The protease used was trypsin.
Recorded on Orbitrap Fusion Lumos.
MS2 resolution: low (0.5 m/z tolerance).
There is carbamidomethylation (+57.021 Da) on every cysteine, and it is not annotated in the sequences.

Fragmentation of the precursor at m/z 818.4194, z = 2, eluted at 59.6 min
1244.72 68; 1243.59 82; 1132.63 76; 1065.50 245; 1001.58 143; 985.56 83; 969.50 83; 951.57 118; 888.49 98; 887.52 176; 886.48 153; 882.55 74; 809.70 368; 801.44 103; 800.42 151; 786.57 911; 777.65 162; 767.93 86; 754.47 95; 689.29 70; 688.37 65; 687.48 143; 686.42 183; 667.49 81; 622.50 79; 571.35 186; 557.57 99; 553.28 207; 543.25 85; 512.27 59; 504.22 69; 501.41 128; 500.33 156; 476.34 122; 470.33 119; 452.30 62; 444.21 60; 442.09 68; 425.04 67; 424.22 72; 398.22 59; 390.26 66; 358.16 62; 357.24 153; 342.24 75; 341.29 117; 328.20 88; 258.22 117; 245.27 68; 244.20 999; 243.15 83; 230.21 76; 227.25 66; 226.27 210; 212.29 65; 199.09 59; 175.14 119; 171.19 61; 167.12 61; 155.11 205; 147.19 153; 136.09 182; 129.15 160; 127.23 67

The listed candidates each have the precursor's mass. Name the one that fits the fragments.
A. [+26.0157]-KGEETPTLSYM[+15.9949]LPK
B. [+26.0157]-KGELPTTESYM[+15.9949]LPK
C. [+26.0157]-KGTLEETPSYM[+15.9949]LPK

The answer is A. b and y ions with a match: 16 for A, 14 for B and 13 for C.

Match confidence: 0.85
Ions assigned:
- a1, 127.23
- y1-H2O, 129.15
- Y immonium, 136.09
- y1, 147.19
- b1, 155.11
- b2, 212.29
- y2-H2O, 226.27
- y2, 244.20
- b3, 341.29
- y3, 357.24
- b4-H2O, 452.30
- b4, 470.33
- y4, 504.22
- a5, 543.25
- b5-H2O, 553.28
- b5, 571.35
- y5, 667.49
- y6, 754.47
- prec-H2O^2+, 809.70
- b8, 882.55
- b9-H2O or y8-NH3, 951.57
- b9, 969.50
- y9, 1065.50
- b10, 1132.63